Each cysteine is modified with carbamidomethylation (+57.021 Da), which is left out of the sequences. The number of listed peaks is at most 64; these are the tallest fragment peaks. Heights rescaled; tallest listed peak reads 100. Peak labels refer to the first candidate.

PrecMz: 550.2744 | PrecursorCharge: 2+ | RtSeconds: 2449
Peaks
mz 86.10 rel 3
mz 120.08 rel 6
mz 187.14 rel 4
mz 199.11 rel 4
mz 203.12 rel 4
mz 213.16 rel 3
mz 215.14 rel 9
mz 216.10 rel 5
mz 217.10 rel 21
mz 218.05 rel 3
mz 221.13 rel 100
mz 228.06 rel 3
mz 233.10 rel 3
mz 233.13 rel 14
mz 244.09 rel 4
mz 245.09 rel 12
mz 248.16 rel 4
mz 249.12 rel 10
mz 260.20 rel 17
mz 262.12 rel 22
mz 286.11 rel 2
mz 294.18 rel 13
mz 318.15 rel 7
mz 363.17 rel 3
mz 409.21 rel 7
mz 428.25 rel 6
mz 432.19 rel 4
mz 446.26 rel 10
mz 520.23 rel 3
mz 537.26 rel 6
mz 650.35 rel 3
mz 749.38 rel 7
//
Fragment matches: y(2) at 294.18, y(3) at 409.21, y(4) at 537.26, y(5) at 650.35, b(2) at 262.12, b(3) at 363.17, b(2)-NH3 at 245.09, L/I immonium at 86.10, F immonium at 120.08
Peptide matches:
  FNTSIQDFK (prob. 99%)
PTMs: none
Molecular formula: C50H74N12O16
Error: -0.3 ppm
Matched intensity: 23%
Cleavages seen: 6 of 8
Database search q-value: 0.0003
Source protein: Spectrin alpha, erythrocytic 1 (SPTA1, A0ABI7X200)
Species: Felis catus
Observed mass: 1098.534 Da
Order not shown by the fragments: F1-N2, F8-K9

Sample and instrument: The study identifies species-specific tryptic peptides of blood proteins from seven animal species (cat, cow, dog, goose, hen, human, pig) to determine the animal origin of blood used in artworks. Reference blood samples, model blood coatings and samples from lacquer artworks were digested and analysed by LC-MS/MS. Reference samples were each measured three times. Recorded for this sample: extract: tryptic peptide digest. Digestion protease: trypsin. These spectra were measured on timsTOF HT.